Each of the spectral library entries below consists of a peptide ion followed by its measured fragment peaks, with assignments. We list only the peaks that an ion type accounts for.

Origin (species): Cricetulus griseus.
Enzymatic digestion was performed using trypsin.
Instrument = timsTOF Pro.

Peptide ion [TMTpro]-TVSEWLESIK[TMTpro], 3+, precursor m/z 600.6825
(159.093; 999) = Imm-W
(406.261; 74) = b1
(451.319; 318) = y1
(505.332; 102) = b2
(564.402; 114) = y2
(574.347; 93) = b3-H2O
(592.360; 123) = b3
(651.433; 149) = y3
(703.396; 64) = b4-H2O
(721.401; 650) = b4
(762.468; 41) = y4-H2O
(780.480; 58) = y4
(907.481; 193) = b5
Match confidence: 99%

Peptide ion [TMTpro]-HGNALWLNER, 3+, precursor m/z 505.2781
(110.072; 999) = Imm-H
(159.093; 738) = Imm-W
(305.212; 68) = intact tag
(401.180; 53) = y3-NH3
(414.279; 208) = a1
(418.205; 53) = y3
(442.273; 135) = b1
(499.291; 98) = b2
(531.286; 168) = y4
(585.343; 58) = a3
(613.337; 134) = b3
(717.365; 259) = y5
(830.450; 53) = y6
Match confidence: 99%